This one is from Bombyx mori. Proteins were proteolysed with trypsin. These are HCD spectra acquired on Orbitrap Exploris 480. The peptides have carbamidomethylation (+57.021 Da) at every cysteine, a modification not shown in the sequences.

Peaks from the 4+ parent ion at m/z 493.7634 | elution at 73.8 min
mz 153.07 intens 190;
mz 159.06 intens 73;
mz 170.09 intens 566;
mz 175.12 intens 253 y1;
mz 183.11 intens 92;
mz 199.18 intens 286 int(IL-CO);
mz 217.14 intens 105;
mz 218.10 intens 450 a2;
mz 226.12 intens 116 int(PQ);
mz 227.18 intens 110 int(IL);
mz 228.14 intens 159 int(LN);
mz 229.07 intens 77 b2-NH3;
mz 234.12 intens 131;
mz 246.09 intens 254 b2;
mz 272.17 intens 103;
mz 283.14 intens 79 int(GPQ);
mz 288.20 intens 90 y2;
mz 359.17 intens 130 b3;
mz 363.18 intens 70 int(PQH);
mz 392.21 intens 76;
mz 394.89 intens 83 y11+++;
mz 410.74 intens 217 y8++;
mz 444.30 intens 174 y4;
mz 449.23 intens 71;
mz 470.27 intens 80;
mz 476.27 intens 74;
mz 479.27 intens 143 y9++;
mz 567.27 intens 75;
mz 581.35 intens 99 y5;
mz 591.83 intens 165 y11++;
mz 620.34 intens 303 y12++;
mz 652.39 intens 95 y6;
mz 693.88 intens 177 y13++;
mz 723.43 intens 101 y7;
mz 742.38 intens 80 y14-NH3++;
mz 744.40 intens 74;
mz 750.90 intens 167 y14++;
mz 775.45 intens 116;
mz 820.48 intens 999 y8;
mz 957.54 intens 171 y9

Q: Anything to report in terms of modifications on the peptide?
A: No, there is none to report.

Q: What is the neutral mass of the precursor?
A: (m/z − 1.00728) × 4 = 1971.024 Da.

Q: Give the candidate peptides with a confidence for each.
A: NMILNFGPQHPAAHGVLR (0.99)

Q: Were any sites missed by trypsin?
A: Missed sites: 0.

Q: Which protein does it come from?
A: Complex I-49kD (732900, Q1HQ80), residues 82 to 99.

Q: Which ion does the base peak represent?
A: m/z 820.48 is due to y8, that is, the last 8 residues (PAAHGVLR), charge 1+.

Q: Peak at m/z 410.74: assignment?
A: mz=410.74; ion=y8++; description=the last 8 residues (PAAHGVLR), charge 2+